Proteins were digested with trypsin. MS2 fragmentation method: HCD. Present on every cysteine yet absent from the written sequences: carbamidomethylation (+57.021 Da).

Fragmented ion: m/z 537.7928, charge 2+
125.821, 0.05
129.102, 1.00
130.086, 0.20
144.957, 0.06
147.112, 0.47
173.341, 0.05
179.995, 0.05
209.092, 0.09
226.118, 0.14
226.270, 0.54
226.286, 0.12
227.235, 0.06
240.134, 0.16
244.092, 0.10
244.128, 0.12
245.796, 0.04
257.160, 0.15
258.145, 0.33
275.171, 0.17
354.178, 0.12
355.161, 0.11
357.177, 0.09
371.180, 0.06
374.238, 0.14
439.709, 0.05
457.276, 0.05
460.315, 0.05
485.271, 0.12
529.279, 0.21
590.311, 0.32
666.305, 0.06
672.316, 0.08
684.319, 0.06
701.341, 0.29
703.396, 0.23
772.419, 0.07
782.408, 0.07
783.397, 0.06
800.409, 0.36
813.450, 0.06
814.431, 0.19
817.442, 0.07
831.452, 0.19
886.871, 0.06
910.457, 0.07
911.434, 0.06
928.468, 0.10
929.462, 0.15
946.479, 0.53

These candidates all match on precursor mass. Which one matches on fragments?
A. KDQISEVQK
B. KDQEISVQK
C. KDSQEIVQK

(A)
Matched ions (b and y): 12 for A, 10 for B and 9 for C.

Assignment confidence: confident
Matched peaks:
m/z 129.102: y1-H2O
m/z 130.086: y1-NH3
m/z 147.112: y1
m/z 226.118: b2-H2O
m/z 244.092: int DQ
m/z 244.128: b2
m/z 257.160: y2-H2O
m/z 258.145: y2-NH3
m/z 275.171: y2
m/z 354.178: b3-H2O
m/z 355.161: b3-NH3
m/z 357.177: int DQI
m/z 374.238: y3
m/z 457.276: a4
m/z 485.271: b4
m/z 529.279: p-NH3²⁺
m/z 590.311: y5
m/z 684.319: b6-NH3
m/z 701.341: b6
m/z 703.396: y6
m/z 772.419: a7
m/z 800.409: b7
m/z 813.450: y7-H2O
m/z 814.431: y7-NH3
m/z 831.452: y7
m/z 910.457: b8-H2O
m/z 911.434: b8-NH3
m/z 928.468: b8
m/z 946.479: y8